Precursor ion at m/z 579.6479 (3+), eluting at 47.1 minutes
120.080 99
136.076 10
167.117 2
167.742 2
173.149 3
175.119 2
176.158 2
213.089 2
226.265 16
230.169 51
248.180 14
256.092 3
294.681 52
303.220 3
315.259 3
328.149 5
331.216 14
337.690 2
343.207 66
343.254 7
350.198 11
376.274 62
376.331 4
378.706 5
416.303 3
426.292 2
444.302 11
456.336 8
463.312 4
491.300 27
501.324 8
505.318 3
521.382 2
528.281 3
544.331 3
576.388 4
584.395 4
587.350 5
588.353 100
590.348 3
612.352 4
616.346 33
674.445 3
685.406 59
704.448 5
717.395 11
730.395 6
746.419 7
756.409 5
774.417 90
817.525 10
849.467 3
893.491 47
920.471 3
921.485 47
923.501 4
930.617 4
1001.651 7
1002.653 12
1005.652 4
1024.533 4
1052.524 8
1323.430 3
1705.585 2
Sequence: [+229.1629]-TLGDTGFMPPDK[+229.1629]
Assignment confidence: near certain, 99%
Chemical formula: C72[13C]8H127N15[15N]2O23S
Calculated mass: 1735.9221 Da
Taxon: Homo sapiens
Observed mass: 1735.922 Da
Fragment assignments: y3 (588.353), immonium F (120.080), b6 (774.417), y4++ (343.207), y1 (376.274), y4 (685.406), y3++ (294.681), cleaved tag (230.169), b7 (921.485), a7 (893.491), b4 (616.346), y2 (491.300), b1 (331.216), b2 (444.302), b5 (717.395), b8 (1052.524), b3 (501.324), a6 (746.419), b6-H2O (756.409), a8 (1024.533), a1 (303.220), a2 (416.303), b2-H2O (426.292)

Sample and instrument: Sample source (organism): Homo sapiens. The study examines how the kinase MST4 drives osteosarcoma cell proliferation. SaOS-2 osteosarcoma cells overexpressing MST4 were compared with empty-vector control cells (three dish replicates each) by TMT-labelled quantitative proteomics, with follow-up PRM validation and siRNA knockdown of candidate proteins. The sample: strain: SaOS-2; material: osteosarcoma cells; tmt mix: MST4 overexpression and empty vector control, three replicates each. The enzyme used for digestion was trypsin. Data were collected with HCD fragmentation on Orbitrap Fusion.